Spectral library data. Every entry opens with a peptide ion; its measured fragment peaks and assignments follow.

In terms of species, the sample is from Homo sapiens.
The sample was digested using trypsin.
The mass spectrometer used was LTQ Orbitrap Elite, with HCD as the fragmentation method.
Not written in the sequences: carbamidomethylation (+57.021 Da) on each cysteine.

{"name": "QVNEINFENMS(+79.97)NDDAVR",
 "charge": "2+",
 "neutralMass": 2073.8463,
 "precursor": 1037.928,
 "masses": [101.071,129.103,155.081,175.119,182.081,183.113,200.140,210.125,211.109,216.099,226.084,228.134,229.156,240.913,244.093,254.152,257.333,274.187,325.151,326.137,342.182,343.164,345.222,357.180,374.216,425.218,437.168,443.234,453.211,454.193,460.253,461.249,471.220,560.321,689.323,758.351,823.389,828.396,856.334,857.459,889.392,979.946,1003.429,1101.418,1114.510,1132.463,1212.461,1279.550,1309.625,1310.660,1359.556,1376.531,1393.583,1400.659,1404.560,1411.598,1489.660,1491.572,1506.670,1517.637,1604.656,1635.721,1749.756,1861.822],
 "heights": [101,162,117,166,63,308,451,108,115,226,145,324,141,80,407,83,76,84,392,66,135,88,219,100,104,64,65,66,268,392,122,116,239,80,166,132,100,121,122,95,253,227,298,110,97,315,84,429,155,89,82,236,1000,74,153,155,77,176,305,92,154,152,386,83],
 "assignment": ["a1+","","","y1+","","","a2+","b2-H2O+","b2-NH3+","internal NE-CO","internal NE-H2O","b2+","","","internal NE","","","y2+","b3-NH3+","","b3+","internal VNE","y3+","internal NEI","","","","y4-NH3+","b4-H2O+","b4-NH3+","y4+","","b4+","","y6+","y7-H3PO4+","","b7-NH3+","y7+","","y8-H3PO4+","","y9-H3PO4+","y9+","","y10-H3PO4+","","y11-H3PO4+","","","","","y12-H3PO4+","","","","","y12+","y13-H3PO4+","b13-H3PO4+","y13+","y14-H3PO4+","y15-H3PO4+",""]}
Reliability: very high, 99%